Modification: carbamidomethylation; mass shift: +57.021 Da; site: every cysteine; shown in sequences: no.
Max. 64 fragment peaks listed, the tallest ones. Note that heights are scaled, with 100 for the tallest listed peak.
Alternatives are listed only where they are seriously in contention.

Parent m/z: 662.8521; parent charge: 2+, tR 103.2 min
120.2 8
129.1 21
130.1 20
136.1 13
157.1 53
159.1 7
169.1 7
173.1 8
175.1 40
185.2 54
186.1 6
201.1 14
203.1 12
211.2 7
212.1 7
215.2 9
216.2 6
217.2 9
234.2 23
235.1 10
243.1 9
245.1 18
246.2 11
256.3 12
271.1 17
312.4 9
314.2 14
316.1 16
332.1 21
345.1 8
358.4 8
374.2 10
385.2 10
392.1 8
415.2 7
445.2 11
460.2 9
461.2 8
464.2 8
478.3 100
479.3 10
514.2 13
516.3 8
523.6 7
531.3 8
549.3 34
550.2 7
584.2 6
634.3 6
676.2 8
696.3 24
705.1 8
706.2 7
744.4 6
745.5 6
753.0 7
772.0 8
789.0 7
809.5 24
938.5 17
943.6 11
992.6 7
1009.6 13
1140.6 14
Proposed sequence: LAMAELFAPFSK - near certain, 99%
PTMs: none
Explained intensity: 49%
Backbone bonds with an ion: 8 of 11
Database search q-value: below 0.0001
Protein match: Acetyl-CoA acetyltransferase (MSMEI_5369, I7FKH8)
Position in protein: 202-213
Order not shown by the fragments: L1-A2, P9-F10, S11-K12
Peak assignments: 120.2 = imm F, 129.1 = y_1-H2O, 157.1 = a_2, 185.2 = b_2, 217.2 = y_2-NH3, 234.2 = y_2, 316.1 = b_3, 478.3 = y_4, 479.3 = y_4 13C, 516.3 = b_5, 531.3 = y_5-H2O, 549.3 = y_5, 550.2 = y_5 13C, 696.3 = y_6, 809.5 = y_7, 938.5 = y_8, 992.6 = y_9-NH3, 1009.6 = y_9, 1140.6 = y_10

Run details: The sample analysed here came from Mycolicibacterium smegmatis. Cells grown in 7H9 to OD600 0.8, lysed by lysozyme, bead-beating and sonication; proteins run briefly on SDS-PAGE, in-gel trypsin digestion; nanoLC on Orbitrap Fusion, HCD, label-free. Digested with trypsin. The mass spectrometer was Orbitrap Fusion. Fragment masses are of low resolution, good to about 0.5 m/z.